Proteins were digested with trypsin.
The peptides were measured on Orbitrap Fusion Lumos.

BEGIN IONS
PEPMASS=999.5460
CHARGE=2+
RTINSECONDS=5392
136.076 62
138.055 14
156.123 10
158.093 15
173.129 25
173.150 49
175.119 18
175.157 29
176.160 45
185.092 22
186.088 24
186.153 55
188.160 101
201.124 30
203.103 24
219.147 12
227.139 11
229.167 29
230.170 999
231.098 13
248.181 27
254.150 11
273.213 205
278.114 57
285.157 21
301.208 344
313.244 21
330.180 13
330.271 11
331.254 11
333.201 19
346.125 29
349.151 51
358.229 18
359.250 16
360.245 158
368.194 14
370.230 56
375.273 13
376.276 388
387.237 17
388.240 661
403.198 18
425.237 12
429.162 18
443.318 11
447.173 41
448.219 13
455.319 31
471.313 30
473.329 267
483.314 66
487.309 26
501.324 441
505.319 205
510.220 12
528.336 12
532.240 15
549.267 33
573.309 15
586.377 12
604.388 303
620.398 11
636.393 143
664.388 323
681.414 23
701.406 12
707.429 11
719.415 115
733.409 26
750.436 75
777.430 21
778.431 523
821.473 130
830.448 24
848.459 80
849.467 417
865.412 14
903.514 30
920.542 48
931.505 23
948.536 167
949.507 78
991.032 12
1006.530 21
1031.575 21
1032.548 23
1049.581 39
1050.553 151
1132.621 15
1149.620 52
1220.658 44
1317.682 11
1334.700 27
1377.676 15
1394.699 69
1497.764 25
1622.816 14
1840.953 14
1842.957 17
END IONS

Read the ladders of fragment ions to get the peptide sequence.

The 2+ precursor at m/z 999.5460 corresponds to a neutral mass of 1997.077 Da.

y series, C-terminal end first, starting from the mass of water plus a proton (19.018):
y1 376.276: +357.258 = K(+229.16)
y2 505.319: +129.043 = E
y3 604.388: +99.069 = V
y4 719.415: +115.027 = D
y5 848.459: +129.044 = E
y6 949.507: +101.048 = T
y7 1050.553: +101.046 = T
y8 1149.620: +99.067 = V
y9 1220.658: +71.038 = A
y10 1334.700: +114.042 = N
y11 1497.764: +163.064 = Y
Step from the final y ion to the whole peptide (MH+): 500.32 = a gap, not read here

b series (read from the N-terminus; start 1.007, a proton):
b1 301.208: +300.201 = A with the terminal +229.16
b2 388.240: +87.032 = S
b3 501.324: +113.084 = L/I
b4 664.388: +163.064 = Y
b5 778.431: +114.043 = N
b6 849.467: +71.036 = A
b7 948.536: +99.069 = V
b8 1049.581: +101.045 = T
b(n) 1394.699: +345.118 = a gap, not read here
b(n) 1622.816: +228.117 = a gap consistent with D + L/I, or E + V
From the end of the b ladder to the whole peptide (MH+, less water): 357.26 = K(+229.16)

So the match is (tmt)-ASLYNAVTTEDVEK(tmt), and its mass works out to 1997.072 Da. Note that the steps do not separate L from I.

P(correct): 99%
Fragment matches: intact tag (230.170), b2 (388.240), b5 (778.431), b3 (501.324), b6 (849.467), y1 (376.276), b1 (301.208), b4 (664.388), y3 (604.388), a3 (473.329), y2 (505.319), a1 (273.213), b7 (948.536), a2 (360.245), y7 (1050.553), a4 (636.393), a6 (821.473), y4 (719.415), y5 (848.459), y6 (949.507), a5 (750.436), b11 (1394.699), b3-H2O (483.314), imm. Y (136.076), int. YN (278.114), b2-H2O (370.230), y8 (1149.620), int. YNA (349.151), a7 (920.542), y9 (1220.658), int. TTED (447.173), b8 (1049.581), int. SL (201.124), int. TED (346.125), y10 (1334.700), y2-H2O (487.309), int. SL-CO (173.129), y11 (1497.764), y5-H2O (830.448), int. NA (186.088), int. TT (203.103), b7-NH3 (931.505), int. TT-H2O (185.092), int. NAV (285.157), b8-H2O (1031.575), y1-NH3 (359.250), int. NA-CO (158.093), b11-NH3 (1377.676), b9-H2O (1132.621), b13 (1622.816), int. TE (231.098), int. YNAV (448.219), y4-H2O (701.406), y3-H2O (586.377), p-NH3^2+ (991.032), y10-NH3 (1317.682)